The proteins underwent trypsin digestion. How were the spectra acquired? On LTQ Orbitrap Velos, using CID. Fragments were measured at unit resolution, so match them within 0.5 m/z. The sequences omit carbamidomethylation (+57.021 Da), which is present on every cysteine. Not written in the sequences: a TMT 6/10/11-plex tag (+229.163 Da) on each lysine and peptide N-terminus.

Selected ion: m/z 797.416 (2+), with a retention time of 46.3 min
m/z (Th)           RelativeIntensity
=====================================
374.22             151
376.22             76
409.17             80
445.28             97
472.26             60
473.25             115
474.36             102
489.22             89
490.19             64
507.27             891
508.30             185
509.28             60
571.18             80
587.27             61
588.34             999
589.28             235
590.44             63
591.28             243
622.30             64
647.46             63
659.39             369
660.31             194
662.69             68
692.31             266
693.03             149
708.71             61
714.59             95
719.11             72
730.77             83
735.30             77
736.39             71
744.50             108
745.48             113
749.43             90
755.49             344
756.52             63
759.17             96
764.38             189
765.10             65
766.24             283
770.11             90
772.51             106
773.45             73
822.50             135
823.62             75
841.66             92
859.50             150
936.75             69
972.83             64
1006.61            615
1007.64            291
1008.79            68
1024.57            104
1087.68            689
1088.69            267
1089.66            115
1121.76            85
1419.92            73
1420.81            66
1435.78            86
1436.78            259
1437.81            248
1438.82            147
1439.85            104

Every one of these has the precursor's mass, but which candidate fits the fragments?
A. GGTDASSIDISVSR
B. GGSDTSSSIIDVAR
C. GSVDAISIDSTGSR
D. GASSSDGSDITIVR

Answer: C

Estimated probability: 0.99
Annotation: 588.34 b(4) | 507.27 y(5) | 1087.68 b(9) | 1006.61 y(10) | 659.39 b(5) | 1007.64 y(10) M+1 | 1088.69 b(9) M+1 | 589.28 b(4) M+1 | 660.31 b(5) M+1 | 508.30 y(5) M+1 | 374.22 b(2) | 859.50 b(7) | 822.50 y(8) | 473.25 b(3) | 744.50 a(6) | 772.51 b(6) | 445.28 a(3) | 489.22 y(5)-18 | 735.30 y(7) | 823.62 y(8) M+1 | 1419.92 b(13) | 1420.81 b(13) M+1 | 622.30 y(6)